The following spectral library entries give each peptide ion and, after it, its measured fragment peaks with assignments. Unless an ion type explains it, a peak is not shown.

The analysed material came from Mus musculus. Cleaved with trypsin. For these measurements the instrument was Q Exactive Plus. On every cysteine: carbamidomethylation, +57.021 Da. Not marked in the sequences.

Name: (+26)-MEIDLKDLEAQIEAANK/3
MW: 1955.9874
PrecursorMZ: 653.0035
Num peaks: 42
147.1127 15 y1
158.0632 14 b1
183.0762 6 EA-18 internal
200.1022 10 AQ internal
201.0867 6 EA internal
201.1229 20 ID-28 internal
215.1387 13 EI-28 internal
229.1176 18 ID internal
242.1851 7 LK internal
243.1322 11 EI internal
244.1283 15 y2-17
259.1107 51 a2
261.1554 31 y2
287.1054 100 b2
314.1713 6 LEA internal
315.1660 7 y3-17
332.1922 17 y3
357.2126 7 DLK internal
358.1609 8 EID internal
371.1912 3 QIE internal
400.1891 11 b3
403.2297 34 y4
436.2133 3 b7^2+
472.2407 3 DLKD internal
514.2642 12 y5-18
515.2151 44 b4
532.2726 39 y5
600.3081 3 a5
628.3021 11 b5
645.3559 36 y6
755.3975 3 y7-18
756.3900 14 b6
773.4131 16 y7
813.3987 13 b14^2+
835.9577 3 y15^2+
844.4510 31 y8
871.4193 10 b7
973.4963 18 y9
984.5002 3 b8
1086.5778 13 y10
1184.5907 6 b10
1201.6053 18 y11
Probability: 0.90